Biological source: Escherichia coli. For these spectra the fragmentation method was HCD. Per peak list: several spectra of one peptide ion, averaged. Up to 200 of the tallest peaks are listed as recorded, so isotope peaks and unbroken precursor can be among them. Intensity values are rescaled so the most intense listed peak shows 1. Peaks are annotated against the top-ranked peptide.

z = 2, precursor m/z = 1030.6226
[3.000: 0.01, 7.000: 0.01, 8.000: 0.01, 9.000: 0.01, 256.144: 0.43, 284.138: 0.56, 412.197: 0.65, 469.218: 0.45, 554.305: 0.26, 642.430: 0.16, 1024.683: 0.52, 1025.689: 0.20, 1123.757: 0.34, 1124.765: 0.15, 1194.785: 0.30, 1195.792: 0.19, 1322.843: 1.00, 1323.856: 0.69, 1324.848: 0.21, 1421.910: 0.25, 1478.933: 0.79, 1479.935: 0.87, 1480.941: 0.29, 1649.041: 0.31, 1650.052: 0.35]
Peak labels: {"642.430": "y_6", "1024.683": "y_10", "1123.757": "y_11", "1194.785": "y_12", "1322.843": "y_14", "1421.910": "y_15", "1478.933": "y_16", "1649.041": "y_18", "284.138": "b_2", "412.197": "b_3", "469.218": "b_4", "256.144": "a_2", "1025.689": "y_10 13C", "1124.765": "y_11 13C", "1195.792": "y_12 13C", "1323.856": "y_14 13C", "1324.848": "y_14 13C2", "1479.935": "y_16 13C", "1480.941": "y_16 13C2", "1650.052": "y_18 13C"}
Peptide: PWQGIGVGAAVGLVLGLLLAR [0.99]
Modified residues: none | Elemental formula: C97H162N26O23 | Intensity explained: 97% | Bond coverage: 10 of 20 | Protein match: Protein ElaB (elaB, P0AEH5) | Protein's organism: Escherichia coli | Stretches of unproven order: P1-W2, G8-A9, G12-L15, G16-R21